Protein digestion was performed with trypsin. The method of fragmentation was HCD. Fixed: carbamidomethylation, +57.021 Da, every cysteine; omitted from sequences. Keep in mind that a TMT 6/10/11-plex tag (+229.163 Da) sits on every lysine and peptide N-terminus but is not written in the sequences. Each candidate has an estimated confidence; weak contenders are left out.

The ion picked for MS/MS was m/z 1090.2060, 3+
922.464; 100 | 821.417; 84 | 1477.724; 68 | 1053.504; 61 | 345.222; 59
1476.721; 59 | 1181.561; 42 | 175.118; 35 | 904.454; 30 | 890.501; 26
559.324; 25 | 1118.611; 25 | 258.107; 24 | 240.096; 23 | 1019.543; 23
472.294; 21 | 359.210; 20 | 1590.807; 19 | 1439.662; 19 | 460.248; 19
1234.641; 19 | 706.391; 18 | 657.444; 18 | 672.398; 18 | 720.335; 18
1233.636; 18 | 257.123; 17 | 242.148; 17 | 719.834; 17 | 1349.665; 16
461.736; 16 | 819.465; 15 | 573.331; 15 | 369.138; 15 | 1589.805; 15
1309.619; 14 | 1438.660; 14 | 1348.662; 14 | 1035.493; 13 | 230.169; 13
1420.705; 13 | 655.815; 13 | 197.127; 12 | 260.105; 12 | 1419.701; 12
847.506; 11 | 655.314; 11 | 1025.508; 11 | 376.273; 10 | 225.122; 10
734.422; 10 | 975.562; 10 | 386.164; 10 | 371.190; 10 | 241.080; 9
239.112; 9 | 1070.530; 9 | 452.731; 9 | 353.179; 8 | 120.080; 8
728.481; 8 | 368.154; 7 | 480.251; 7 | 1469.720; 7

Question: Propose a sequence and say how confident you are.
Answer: EISFDTMQQELQIGADDVEAFVIDAVR - near certain

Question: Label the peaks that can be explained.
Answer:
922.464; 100 b6 | 821.417; 84 b5 | 1477.724; 68 y14 iso1 | 1053.504; 61 b7 | 345.222; 59 y3
1476.721; 59 y14 | 1181.561; 42 b8 | 175.118; 35 y1 | 904.454; 30 b6-H2O | 890.501; 26 y8
559.324; 25 b3 | 1118.611; 25 y10 | 258.107; 24 int. QE | 240.096; 23 int. QE-H2O | 1019.543; 23 y9
472.294; 21 b2 | 359.210; 20 b1 | 1590.807; 19 y15 iso1 | 1439.662; 19 b10 iso1 | 460.248; 19 y4
1234.641; 19 y11 iso1 | 706.391; 18 b4 | 657.444; 18 unassigned | 672.398; 18 y6 | 720.335; 18 unassigned
1233.636; 18 y11 | 257.123; 17 int. QQ | 242.148; 17 int. LQ | 719.834; 17 unassigned | 1349.665; 16 y12 iso1
461.736; 16 unassigned | 819.465; 15 y7 | 573.331; 15 y5 | 369.138; 15 unassigned | 1589.805; 15 y15
1309.619; 14 b9 | 1438.660; 14 b10 | 1348.662; 14 y12 | 1035.493; 13 b7-H2O | 230.169; 13 cleaved tag
1420.705; 13 y13 iso1 | 655.815; 13 unassigned | 197.127; 12 unassigned | 260.105; 12 int. MQ | 1419.701; 12 y13
847.506; 11 unassigned | 655.314; 11 unassigned | 1025.508; 11 a7 | 376.273; 10 unassigned | 225.122; 10 unassigned
734.422; 10 unassigned | 975.562; 10 unassigned | 386.164; 10 int. QQE | 371.190; 10 int. QEL | 241.080; 9 unassigned
239.112; 9 unassigned | 1070.530; 9 unassigned | 452.731; 9 unassigned | 353.179; 8 int. QEL-H2O | 120.080; 8 F immonium
728.481; 8 unassigned | 368.154; 7 int. QQE-H2O | 480.251; 7 unassigned | 1469.720; 7 unassigned

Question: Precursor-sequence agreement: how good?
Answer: Taking 1090.2130 as the calculated m/z, the error equals -6.4 ppm.

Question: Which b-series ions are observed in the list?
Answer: b1, b2, b3, b4, b5, b6, b7, b8, b9 and b10.